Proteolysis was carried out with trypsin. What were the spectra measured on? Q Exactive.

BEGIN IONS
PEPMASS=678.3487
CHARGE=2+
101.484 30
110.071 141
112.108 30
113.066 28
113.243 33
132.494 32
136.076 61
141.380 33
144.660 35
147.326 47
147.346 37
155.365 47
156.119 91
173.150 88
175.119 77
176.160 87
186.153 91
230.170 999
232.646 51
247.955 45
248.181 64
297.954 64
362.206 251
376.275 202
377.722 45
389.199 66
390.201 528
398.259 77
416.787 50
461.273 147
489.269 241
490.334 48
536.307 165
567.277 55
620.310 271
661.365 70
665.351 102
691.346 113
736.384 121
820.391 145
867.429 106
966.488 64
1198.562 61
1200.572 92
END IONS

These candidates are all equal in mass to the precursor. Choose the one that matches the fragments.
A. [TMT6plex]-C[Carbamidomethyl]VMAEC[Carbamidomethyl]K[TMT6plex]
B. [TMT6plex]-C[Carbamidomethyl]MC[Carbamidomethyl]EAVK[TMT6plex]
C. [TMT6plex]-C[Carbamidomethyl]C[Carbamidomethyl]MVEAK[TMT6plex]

Result: A, [TMT6plex]-C[Carbamidomethyl]VMAEC[Carbamidomethyl]K[TMT6plex]. Compare the matched b and y ions: 11 for A, 3 for B and 3 for C.

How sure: confident
Assigned peaks: tag ion 230.170, a1 362.206, y1 376.275, b1 390.201, a2 461.273, b2 489.269, y2 536.307, b3 620.310, y3 665.351, b4 691.346, y4 736.384, b5 820.391, y5 867.429, y6 966.488